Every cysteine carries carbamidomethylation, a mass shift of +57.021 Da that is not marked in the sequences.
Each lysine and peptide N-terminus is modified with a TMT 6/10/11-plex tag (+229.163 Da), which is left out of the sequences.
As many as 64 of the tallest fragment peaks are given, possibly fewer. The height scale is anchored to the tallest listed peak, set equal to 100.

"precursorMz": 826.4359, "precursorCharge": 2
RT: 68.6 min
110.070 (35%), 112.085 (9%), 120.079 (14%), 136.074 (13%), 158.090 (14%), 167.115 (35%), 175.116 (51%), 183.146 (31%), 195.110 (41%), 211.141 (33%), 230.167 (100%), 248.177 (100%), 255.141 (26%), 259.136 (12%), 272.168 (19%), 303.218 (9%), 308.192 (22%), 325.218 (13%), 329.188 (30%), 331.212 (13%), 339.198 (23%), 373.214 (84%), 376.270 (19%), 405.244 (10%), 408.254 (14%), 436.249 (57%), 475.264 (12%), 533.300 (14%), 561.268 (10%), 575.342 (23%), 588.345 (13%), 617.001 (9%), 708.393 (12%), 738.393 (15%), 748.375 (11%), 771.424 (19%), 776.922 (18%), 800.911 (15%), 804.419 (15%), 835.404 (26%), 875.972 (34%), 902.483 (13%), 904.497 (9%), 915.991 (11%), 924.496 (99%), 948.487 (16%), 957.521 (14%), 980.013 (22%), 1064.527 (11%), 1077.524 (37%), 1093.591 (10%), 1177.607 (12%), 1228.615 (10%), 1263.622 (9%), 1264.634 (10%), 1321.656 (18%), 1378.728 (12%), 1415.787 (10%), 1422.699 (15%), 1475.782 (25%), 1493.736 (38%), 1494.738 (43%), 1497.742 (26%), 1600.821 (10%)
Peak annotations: 175.116 (y1+) | 575.342 (y5+) | 904.497 (y8+) | 1064.527 (y9+) | 1177.607 (y10+) | 1264.634 (y11+) | 1321.656 (y12+) | 331.212 (b1+) | 475.264 (b3+) | 588.345 (b4+) | 748.375 (b5+) | 835.404 (b6+) | 948.487 (b7+) | 1077.524 (b8+) | 1263.622 (b10+) | 158.090 (y1-NH3+) | 259.136 (y2-NH3+) | 303.218 (a1+) | 112.085 (immonium R-NH3) | 230.167 (whole tag)
Peptide call: TGSLCSLEVSITR
Reliability: high
Molecular formula: C66[13C]4H123N18[15N]O24S
Monoisotopic mass: 1650.8814 Da
Share of listed intensity explained: 27%
Bond coverage: 10 of 12
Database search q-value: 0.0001
From protein: Trafficking protein particle complex subunit 10 (Trappc10, Q3TLI0)
Residues: 1075-1087
Taxon: Mus musculus

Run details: The sample under study is from Mus musculus. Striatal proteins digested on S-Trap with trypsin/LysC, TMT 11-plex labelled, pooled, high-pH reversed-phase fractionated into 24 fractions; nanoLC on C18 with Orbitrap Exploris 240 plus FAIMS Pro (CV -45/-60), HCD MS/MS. Sample conditions: run type: fraction series; material: striatum; mixed conditions: vehicle + L-dopa and sitagliptin + L-dopa; fraction: fraction 01. Peptides were generated by digestion with trypsin. Precursors were fragmented using HCD; instrument: Orbitrap Exploris 240.